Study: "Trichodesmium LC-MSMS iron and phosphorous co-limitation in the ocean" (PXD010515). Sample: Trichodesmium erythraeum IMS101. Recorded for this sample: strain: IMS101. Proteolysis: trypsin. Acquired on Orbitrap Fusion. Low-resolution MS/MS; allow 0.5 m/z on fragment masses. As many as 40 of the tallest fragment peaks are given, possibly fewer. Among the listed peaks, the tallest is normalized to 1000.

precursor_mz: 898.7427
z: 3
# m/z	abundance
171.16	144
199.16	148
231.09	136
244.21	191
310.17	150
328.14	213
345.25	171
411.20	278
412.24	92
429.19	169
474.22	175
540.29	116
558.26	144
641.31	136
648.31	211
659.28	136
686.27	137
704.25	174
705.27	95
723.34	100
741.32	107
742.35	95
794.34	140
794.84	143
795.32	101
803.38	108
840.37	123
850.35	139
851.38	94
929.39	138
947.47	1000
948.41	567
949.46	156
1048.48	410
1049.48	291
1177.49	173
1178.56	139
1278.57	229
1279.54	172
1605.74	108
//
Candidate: EESTQTTVAAAPTETETPSDSSETPK
Reliability: very likely
Mods: none | Formula: C109H176N28O51 | Intensity explained: 64% | Protein match: Uncharacterized protein (Tery_3548, Q10YP0) | Location: 39-64 | Taxon: Trichodesmium erythraeum
Fragment assignments: y2+ = 244.21 | y3+ = 345.25 | y4+ = 474.22 | y6+ = 648.31 | y8+ = 850.35 | y10+ = 1048.48 | y11+ = 1177.49 | y12+ = 1278.57 | y13++ = 704.25 | y15+ = 1605.74 | y15++ = 803.38 | y15-H2O++ = 794.34 | b3-H2O+ = 328.14 | b4-H2O+ = 429.19 | b5-NH3+ = 558.26 | b6-NH3+ = 659.28 | a2+ = 231.09 | b9-H2O+ or y9-H2O+ = 929.39 | y9+ or b9+ = 947.47 | y8+ isotope = 851.38 | y10+ isotope = 1049.48 | y11+ isotope = 1178.56 | y12+ isotope = 1279.54